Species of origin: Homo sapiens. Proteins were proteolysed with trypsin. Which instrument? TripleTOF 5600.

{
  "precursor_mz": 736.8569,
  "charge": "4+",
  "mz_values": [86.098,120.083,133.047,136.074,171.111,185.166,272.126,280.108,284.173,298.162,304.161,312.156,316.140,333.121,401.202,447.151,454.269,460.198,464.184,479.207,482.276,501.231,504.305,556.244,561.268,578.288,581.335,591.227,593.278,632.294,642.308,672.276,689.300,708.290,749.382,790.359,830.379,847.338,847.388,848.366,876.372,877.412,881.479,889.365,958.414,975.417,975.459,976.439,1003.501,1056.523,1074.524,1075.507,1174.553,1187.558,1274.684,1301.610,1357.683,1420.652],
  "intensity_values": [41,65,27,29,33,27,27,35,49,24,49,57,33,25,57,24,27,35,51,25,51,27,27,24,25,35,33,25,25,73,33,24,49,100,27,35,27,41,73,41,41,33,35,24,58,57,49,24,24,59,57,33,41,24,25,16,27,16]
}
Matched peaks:
304.161: y2
464.184: y3
632.294: y5
689.300: y6
790.359: y7
847.388: y8
975.417: y9
333.121: b3
708.290: b6
1187.558: b11
672.276: y6-17
958.414: y9-17
479.207: y9-18^2+
578.288: y11-18^2+
312.156: internal PDV
401.202: internal DSVV
86.098: immonium L/I
120.083: immonium F
Interpretation: TAC[+57.0215]FVEPAPDVVAVLDSVVQGTGPAC[+57.0215]ER (prob. 0.90)
Chemical formula: C126H202N34O43S2 | Mass error: -4.1 ppm | Explained intensity: 41% | Taxon: Homo sapiens